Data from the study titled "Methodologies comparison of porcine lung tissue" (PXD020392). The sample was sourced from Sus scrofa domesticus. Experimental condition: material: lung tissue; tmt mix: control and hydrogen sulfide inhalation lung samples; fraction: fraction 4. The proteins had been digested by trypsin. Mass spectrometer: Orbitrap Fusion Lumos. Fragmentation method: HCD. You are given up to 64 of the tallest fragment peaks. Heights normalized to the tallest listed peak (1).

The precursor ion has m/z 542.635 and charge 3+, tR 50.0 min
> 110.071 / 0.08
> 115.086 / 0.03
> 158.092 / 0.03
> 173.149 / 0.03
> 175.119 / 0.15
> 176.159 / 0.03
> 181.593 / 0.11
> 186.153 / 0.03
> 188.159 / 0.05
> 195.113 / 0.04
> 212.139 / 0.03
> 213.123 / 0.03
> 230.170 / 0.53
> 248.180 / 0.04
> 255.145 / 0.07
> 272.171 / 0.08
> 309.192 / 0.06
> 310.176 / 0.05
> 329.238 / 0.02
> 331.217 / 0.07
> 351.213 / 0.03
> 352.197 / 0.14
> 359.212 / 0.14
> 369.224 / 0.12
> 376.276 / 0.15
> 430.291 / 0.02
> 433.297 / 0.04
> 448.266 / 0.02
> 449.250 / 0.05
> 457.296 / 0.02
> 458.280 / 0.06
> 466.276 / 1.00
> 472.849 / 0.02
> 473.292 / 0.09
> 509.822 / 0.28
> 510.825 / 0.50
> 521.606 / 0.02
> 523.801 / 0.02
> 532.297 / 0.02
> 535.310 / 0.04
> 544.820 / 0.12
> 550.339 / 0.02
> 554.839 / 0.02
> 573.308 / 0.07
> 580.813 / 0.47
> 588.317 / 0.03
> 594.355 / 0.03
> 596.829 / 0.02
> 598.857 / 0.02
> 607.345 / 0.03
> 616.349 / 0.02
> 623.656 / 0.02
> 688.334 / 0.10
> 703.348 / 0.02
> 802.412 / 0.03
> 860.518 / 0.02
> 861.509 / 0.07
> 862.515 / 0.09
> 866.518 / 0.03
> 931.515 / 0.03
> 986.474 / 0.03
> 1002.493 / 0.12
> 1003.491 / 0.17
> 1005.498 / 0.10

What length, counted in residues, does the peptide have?
Number of residues: 10.

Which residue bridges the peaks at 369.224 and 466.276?
Difference 97.052, in line with proline (P) (residue mass 97.053).

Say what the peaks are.
y1: 175.119
y2: 272.171
y3: 369.224
y4: 466.276
b1: 359.212
b2: 458.280
b3: 573.308
b4: 688.334
b6²⁺: 580.813
y1-NH3: 158.092
y2-NH3: 255.145
y3-H2O: 351.213
y3-NH3: 352.197
y4-H2O: 448.266
y4-NH3: 449.250
a1: 331.217
PP internal: 195.113
DK(+229.16) internal: 473.292
DDK(+229.16) internal: 588.317
DDK(+229.16)D internal: 703.348
cleaved tag: 230.170

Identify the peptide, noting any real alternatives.
(+229.16)-EVDDK(+229.16)DPPPR
Posterior probability: 99%

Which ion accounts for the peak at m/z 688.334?
mz=688.334; ion=b4; description=the first 4 residues (EVDD), charge 1+